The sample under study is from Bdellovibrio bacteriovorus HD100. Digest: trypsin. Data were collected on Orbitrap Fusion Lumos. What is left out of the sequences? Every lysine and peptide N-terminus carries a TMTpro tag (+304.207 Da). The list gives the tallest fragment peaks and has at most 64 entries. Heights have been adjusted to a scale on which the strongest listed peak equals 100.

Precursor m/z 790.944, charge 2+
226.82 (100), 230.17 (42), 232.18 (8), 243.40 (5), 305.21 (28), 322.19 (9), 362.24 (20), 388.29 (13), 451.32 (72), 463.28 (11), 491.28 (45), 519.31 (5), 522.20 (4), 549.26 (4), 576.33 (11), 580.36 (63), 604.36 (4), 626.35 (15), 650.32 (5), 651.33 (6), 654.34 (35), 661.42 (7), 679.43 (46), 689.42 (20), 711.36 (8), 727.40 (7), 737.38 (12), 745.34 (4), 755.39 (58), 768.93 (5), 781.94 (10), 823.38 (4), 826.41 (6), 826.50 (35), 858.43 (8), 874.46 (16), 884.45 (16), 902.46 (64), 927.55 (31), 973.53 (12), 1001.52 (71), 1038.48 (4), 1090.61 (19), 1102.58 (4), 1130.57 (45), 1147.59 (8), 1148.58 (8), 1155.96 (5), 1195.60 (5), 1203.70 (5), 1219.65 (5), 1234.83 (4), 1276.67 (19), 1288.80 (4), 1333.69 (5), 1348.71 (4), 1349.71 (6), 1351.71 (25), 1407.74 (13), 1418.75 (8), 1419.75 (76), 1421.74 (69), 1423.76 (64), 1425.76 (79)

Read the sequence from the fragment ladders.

At charge 2+, a precursor m/z of 790.944 gives a neutral mass of 1579.873 Da.

Here is the y series, read from the C-terminus and starting from water plus a proton (19.018):
y1 451.32: +432.30 = K(+304.21)
y2 580.36: +129.04 = E
y3 679.43: +99.07 = V
y4 826.50: +147.07 = F
y5 927.55: +101.05 = T
y6 1090.61: +163.06 = Y
y7 1219.65: +129.04 = E
From the last y ion up to MH+: 361.23 = G with the terminal +304.21

Take a proton (1.007) as the start and read the b series from the N-terminus:
b1 362.24: +361.23 = G with the terminal +304.21
b2 491.28: +129.04 = E
b3 654.34: +163.06 = Y
b4 755.39: +101.05 = T
b5 902.46: +147.07 = F
b6 1001.52: +99.06 = V
b7 1130.57: +129.05 = E
Taking water and the last b ion from MH+ leaves 432.30 = K(+304.21)

Calculated mass 1579.874 Da; matched peptide GEYTFVEK.

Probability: 0.99
Annotated peaks:
ion	m/z
cleaved tag	305.21
b1+	362.24
y1+	451.32
a2+	463.28
b2+	491.28
y2+	580.36
a3+	626.35
b3+	654.34
y3-H2O+	661.42
y3+	679.43
a4+	727.40
b4-H2O+	737.38
b4+	755.39
precursor-H2O++	781.94
y4+	826.50
a5+	874.46
b5-H2O+	884.45
b5+	902.46
y5+	927.55
a6+	973.53
b6+	1001.52
y6+	1090.61
b7+	1130.57
y7+	1219.65